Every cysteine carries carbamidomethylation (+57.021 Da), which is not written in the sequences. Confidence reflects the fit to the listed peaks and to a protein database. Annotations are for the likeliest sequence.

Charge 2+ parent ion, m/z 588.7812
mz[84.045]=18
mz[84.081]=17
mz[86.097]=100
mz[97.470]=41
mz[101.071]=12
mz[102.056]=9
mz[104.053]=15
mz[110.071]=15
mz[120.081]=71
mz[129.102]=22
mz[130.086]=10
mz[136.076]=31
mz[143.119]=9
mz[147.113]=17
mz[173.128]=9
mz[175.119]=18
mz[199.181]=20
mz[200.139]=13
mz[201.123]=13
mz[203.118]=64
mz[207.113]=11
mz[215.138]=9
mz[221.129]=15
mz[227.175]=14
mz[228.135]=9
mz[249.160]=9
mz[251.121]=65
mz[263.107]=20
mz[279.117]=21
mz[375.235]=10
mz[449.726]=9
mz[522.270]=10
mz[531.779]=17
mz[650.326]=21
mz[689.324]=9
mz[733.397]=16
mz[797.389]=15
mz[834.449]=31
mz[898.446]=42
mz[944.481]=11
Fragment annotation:
86.097,L/I immonium
120.081,F immonium
251.121,a(2)
898.446,y(7)
834.449,y(7)-64
650.326,y(5)
279.117,b(2)
84.045,Q-17 immonium
175.119,y(1)
733.397,y(6)-64
104.053,M immonium
201.123,internal SL
101.071,Q immonium
522.270,y(4)
375.235,y(3)
449.726,y(7)^2+
173.128,internal SL-28
Sequence: FMTFQM[+15.9949]SLR [confident]
Formula: C52H81N13O14S2
Error: +0.9 ppm
Protein's organism: Homo sapiens
Measured neutral mass: 1175.548 Da
Order not fixed by the main ion series: F1-M2, T3-F4, S7-L8

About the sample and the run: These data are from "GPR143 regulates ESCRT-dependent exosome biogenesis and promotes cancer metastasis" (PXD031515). The sample under study is from Homo sapiens. The experiment used Q Exactive as its mass spectrometer.